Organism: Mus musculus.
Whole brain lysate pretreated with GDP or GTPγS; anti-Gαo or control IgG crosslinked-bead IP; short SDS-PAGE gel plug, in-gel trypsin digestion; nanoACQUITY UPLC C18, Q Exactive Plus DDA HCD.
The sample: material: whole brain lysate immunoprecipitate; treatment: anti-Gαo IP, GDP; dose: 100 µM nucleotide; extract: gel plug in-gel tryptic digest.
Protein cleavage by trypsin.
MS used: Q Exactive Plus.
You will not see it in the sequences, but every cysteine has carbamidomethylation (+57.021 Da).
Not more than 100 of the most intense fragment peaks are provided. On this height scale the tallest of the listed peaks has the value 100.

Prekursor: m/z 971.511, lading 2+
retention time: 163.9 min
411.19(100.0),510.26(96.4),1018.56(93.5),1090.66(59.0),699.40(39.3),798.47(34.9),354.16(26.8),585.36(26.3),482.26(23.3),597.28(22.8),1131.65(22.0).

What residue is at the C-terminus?
Lysine, written K.

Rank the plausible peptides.
(-17.03)-QELGVSDVLGYVNPDLLK, probability 99%

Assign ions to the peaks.
  585.36 y5
  699.40 y6
  798.47 y7
  1018.56 y9
  1131.65 y10
  354.16 b3
  411.19 b4
  510.26 b5
  597.28 b6
  482.26 a5

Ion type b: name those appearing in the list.
b3, b4, b5 and b6.

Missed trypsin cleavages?
Missed sites: 0.